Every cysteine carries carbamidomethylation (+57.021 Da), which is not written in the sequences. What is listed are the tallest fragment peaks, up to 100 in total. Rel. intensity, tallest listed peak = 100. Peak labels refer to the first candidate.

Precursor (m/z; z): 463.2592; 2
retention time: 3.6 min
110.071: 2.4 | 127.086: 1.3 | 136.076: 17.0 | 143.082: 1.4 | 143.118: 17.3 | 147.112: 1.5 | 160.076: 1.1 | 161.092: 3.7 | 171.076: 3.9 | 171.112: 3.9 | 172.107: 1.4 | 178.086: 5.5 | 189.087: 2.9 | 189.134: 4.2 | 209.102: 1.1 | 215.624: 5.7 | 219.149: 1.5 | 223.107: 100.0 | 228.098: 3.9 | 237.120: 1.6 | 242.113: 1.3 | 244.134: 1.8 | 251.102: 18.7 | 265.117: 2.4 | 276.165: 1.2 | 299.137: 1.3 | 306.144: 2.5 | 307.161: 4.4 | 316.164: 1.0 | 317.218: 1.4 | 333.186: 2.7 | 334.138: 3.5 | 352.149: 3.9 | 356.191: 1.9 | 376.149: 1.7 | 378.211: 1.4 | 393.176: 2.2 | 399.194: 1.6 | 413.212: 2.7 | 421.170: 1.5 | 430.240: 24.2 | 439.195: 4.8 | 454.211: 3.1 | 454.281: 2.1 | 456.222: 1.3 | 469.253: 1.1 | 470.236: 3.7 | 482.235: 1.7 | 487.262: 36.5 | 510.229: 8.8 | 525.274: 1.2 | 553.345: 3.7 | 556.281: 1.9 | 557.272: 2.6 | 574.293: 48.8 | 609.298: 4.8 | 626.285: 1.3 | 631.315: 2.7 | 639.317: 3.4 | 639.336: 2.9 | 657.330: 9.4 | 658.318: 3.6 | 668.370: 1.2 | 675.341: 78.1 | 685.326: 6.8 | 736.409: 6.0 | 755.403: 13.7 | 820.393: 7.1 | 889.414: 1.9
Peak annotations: y1 (147.112); y3 (317.218); y4 (454.281); y5 (553.345); y6 (668.370); y7 (755.403); b2 (171.112); b6 (609.298); a2 (143.118); immonium H (110.071)
Proposed peptide: AVSDVHAVK
Chance of being right: 0.90
Chemical formula: C40H68N12O13
Error: +1.0 ppm
Precursor neutral mass: 924.504 Da

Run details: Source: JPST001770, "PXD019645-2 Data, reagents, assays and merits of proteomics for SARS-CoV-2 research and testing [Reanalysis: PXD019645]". Digestion of the proteins employed trypsin. Instrument for these spectra: Orbitrap Fusion Lumos.